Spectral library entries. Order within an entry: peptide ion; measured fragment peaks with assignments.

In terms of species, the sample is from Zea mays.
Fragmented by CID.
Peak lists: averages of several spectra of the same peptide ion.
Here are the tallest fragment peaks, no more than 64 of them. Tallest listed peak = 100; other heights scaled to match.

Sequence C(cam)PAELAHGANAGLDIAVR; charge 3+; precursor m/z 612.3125
329.12(16) = b3
345.22(15) = y3
419.18(10)
454.20(14) = b9^2
458.16(14) = b4
458.30(40) = y4
502.22(9) = b10-H2O^2
511.22(24) = b10^2
546.74(15) = b11^2
553.29(9)
558.96(36) = y17^3
571.24(9) = b5
573.33(69) = y5
575.25(17) = b12^2
597.31(33) = y12^2
600.62(10)
606.30(37) = precursor-H2O^3
619.31(9) = internal PAELAH
624.27(14) = b6-H2O
632.83(18) = y13^2
642.28(24) = b6
686.41(32) = y6
689.37(22) = y14^2
689.81(10)
743.43(93) = y7
744.89(11) = y15-H2O^2
745.39(13) = y15-H2O^2+i
747.37(10)
753.41(8)
753.89(36) = y15^2
756.42(100)
781.40(11)
789.41(75) = y16^2
794.40(10)
814.47(45) = y8
824.45(9)
829.43(9) = y17-NH3^2
837.94(54) = y17^2
928.51(44) = y9
939.47(9)
999.54(22) = y10
1004.41(10) = b10-NH3
1056.56(48) = y11
1193.62(12) = y12
Assignment confidence: almost certain

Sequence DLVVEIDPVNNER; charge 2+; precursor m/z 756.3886
109.04(17)
129.05(17)
136.09(17)
137.08(17)
143.07(17)
162.08(17)
175.12(17) = y1
175.12(17)
177.09(17)
184.11(17)
185.10(17)
199.15(17)
200.07(17)
201.09(17)
201.12(67)
201.12(17) = a2
201.13(17)
201.13(17)
201.14(17)
201.35(17)
211.15(17)
214.00(17)
214.12(17)
227.18(17)
228.11(17)
229.13(17) = b2
229.13(17)
230.12(17)
230.14(17)
231.21(17)
235.16(17)
239.18(17)
241.15(17)
244.09(17)
245.07(17)
245.13(17)
247.09(17)
249.16(17)
250.12(17)
255.11(17)
256.12(17)
262.23(17)
270.12(17)
270.19(17)
273.16(17)
280.22(33)
328.18(50)
328.19(67) = b3
427.25(33) = b4
592.86(33)
728.35(100)
728.37(83) = y6
728.37(50)
728.38(83)
728.40(50)
728.41(33)
772.32(33)
843.38(33)
843.40(33) = y7
956.47(50) = y8
956.50(33)
971.56(33)
1086.56(33)
1164.50(33)
Assignment confidence: almost certain

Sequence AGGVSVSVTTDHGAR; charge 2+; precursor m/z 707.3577
257.16(9) = a4
285.15(7) = b4
354.17(25) = b5-H2O
372.18(15) = b5
406.16(8)
413.20(6)
426.23(4)
440.23(21) = y4
443.25(9) = a6
453.24(13) = b6-H2O
471.25(9) = b6
472.23(8) = y9^2
521.76(6) = y10^2
522.26(7) = y10^2+i
528.23(8)
540.27(13) = b7-H2O
550.24(13)
555.25(10) = y5
558.28(8) = b7
565.28(23) = y11^2
621.32(5)
623.78(20)
639.33(5) = b8-H2O
642.28(15)
643.32(8) = y13^2
656.30(24) = y6
697.81(25)
698.31(41)
700.31(11)
700.80(18)
709.31(76)
738.29(7)
757.35(54) = y7
771.32(44)
856.41(34) = y8
884.40(49)
943.44(100) = y9
995.43(14)
1012.45(22)
1042.51(26) = y10
1099.49(29)
1112.53(3) = y11-NH3
1129.55(37) = y11
1246.55(8)
Assignment confidence: almost certain